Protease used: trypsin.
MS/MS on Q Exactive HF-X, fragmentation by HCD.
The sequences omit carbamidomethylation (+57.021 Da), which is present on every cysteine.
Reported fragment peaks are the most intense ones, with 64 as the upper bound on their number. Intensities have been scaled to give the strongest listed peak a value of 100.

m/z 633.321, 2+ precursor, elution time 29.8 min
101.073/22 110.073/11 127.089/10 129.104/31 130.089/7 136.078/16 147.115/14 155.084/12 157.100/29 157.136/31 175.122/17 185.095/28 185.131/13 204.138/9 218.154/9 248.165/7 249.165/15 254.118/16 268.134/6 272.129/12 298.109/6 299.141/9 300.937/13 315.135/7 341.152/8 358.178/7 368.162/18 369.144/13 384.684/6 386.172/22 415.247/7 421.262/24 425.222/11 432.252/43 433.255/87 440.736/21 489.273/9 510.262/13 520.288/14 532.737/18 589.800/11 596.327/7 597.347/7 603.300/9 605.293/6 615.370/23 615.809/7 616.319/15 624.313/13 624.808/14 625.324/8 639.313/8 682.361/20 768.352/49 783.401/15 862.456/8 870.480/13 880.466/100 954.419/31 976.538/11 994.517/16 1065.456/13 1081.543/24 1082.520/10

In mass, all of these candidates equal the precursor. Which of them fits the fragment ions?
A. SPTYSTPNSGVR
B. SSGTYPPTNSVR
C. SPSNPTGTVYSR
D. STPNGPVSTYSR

C fits best.

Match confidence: high
Peak identities: Y immonium at 136.078 | a2 at 157.100 | y1 at 175.122 | b2 at 185.095 | b3-H2O at 254.118 | b3 at 272.129 | int(PSN) at 299.141 | a4 at 358.178 | b4-H2O at 368.162 | b4-NH3 at 369.144 | b4 at 386.172 | y3 at 425.222 | y8(2+) at 440.736 | y11(2+) at 589.800 | precursor-H2O(2+) at 624.313 | precursor-NH3(2+) at 624.808 | y6 at 682.361 | y8-H2O at 862.456 | y8 at 880.466 | y9 at 994.517 | y10 at 1081.543